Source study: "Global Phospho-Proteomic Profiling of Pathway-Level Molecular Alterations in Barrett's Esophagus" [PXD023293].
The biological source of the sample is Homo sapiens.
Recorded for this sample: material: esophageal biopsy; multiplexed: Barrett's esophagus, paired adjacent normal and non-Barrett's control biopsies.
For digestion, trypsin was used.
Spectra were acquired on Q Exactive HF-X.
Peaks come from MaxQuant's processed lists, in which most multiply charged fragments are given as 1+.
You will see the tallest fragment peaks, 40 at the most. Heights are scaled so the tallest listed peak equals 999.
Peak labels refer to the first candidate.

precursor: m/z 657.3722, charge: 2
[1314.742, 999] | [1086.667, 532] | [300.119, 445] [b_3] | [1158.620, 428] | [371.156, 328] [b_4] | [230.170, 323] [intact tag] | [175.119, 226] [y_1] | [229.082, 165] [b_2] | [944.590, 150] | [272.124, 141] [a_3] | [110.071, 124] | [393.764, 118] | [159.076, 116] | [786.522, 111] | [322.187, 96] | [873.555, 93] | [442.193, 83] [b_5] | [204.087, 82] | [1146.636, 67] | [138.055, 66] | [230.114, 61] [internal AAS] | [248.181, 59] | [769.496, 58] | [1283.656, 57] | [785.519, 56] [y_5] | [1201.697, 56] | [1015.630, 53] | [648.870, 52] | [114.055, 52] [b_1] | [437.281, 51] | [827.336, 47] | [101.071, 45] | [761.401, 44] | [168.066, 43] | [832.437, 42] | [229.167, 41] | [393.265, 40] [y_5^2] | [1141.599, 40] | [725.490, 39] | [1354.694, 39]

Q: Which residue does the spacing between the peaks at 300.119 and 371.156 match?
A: With a residue mass of 71.037, alanine (A) matches the gap of 71.037.

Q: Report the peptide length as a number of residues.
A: 11 residues.

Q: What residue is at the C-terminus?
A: R, that is, arginine.

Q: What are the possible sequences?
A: [Acetyl]-ADAAASPVGK[TMT6plex]R (confidence 99%)

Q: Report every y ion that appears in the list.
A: y1 and y5.

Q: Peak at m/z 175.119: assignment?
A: The m/z 175.119 peak is y_1, meaning the last residue (R), charge 1+.

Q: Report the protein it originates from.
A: Lysine-specific demethylase 3B (KDM3B, Q7LBC6), residues 2 to 12.